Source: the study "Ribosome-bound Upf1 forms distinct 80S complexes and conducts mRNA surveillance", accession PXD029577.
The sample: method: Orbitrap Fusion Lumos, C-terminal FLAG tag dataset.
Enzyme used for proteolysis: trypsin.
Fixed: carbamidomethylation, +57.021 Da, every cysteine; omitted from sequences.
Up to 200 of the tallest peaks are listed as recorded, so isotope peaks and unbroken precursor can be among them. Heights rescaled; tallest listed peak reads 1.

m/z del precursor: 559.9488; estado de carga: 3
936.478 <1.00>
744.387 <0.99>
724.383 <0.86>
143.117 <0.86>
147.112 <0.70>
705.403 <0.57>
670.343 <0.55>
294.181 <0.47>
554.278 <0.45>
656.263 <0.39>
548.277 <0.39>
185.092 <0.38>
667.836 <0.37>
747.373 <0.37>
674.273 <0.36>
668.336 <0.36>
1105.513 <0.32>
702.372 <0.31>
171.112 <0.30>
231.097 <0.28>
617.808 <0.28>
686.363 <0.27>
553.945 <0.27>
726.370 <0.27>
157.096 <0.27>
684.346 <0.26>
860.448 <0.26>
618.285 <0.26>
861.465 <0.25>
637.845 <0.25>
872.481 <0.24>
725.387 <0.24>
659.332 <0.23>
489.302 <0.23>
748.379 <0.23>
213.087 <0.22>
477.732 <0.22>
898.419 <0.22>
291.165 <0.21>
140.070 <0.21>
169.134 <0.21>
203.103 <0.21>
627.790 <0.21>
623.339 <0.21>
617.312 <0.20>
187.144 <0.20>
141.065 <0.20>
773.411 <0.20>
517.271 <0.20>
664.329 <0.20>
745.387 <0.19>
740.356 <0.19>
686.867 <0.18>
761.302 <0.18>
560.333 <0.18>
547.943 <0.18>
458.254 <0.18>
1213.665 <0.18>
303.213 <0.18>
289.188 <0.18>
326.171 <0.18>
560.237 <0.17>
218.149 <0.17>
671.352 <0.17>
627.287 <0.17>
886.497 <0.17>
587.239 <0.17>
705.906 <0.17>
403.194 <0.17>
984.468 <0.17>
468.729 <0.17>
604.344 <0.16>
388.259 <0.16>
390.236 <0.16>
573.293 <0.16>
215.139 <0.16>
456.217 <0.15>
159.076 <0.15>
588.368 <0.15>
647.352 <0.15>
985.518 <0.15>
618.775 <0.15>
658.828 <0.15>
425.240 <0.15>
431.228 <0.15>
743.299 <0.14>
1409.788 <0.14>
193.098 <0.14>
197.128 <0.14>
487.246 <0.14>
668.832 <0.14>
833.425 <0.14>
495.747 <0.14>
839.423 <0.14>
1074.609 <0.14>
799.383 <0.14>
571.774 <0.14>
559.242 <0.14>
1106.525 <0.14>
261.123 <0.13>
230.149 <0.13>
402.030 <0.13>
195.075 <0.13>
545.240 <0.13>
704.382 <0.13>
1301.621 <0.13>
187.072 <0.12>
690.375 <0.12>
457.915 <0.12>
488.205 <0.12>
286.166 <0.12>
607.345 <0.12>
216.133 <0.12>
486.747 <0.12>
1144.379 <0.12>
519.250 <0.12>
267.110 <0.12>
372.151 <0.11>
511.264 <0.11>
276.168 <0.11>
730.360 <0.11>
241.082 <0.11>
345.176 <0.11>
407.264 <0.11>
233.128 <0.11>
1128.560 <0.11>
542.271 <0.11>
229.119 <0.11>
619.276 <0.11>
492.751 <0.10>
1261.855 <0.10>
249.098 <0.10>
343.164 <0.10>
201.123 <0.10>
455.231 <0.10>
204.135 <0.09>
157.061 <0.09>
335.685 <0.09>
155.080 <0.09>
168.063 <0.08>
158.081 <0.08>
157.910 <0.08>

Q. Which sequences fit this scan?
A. ETLTKDEHTSELFK (0.99)

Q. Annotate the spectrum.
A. 147.112 -> y1; 203.103 -> a2; 204.135 -> y3²⁺; 213.087 -> b2-H2O; 231.097 -> b2; 276.168 -> y2-H2O; 294.181 -> y2; 326.171 -> b3-H2O; 345.176 -> int. TKD; 390.236 -> y3-NH3; 407.264 -> y3; 431.228 -> y7²⁺; 468.729 -> b8-H2O²⁺; 477.732 -> b8²⁺; 486.747 -> y8-H2O²⁺; 487.246 -> y8-H2O²⁺ iso1; 495.747 -> y8²⁺; 519.250 -> b9-H2O²⁺; 553.945 -> p-H2O³⁺; 554.278 -> p-NH3³⁺; 571.774 -> b10²⁺; 617.312 -> y10²⁺; 617.808 -> y10²⁺ iso1; 623.339 -> y5; 627.287 -> b11-H2O²⁺; 627.790 -> b11-NH3²⁺; 658.828 -> y11-H2O²⁺; 659.332 -> y11-NH3²⁺; 667.836 -> y11²⁺; 668.336 -> y11²⁺ iso1; 668.832 -> y11²⁺ iso2; 670.343 -> b6-H2O; 671.352 -> b6-H2O iso1; 724.383 -> y6; 725.387 -> y6 iso1; 799.383 -> b7-H2O; 839.423 -> p²⁺; 1105.513 -> y9; 1106.525 -> y9 iso1

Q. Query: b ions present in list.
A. b2, b8 and b10.

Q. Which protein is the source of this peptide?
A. Ribosome biogenesis protein UTP30 (UTP30, P36144), residues 85 to 98.

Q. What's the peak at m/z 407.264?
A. The ion at m/z 407.264 is y3, corresponding to the last 3 residues (LFK), charge 1+.

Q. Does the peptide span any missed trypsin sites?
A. 1 left uncut: after K5.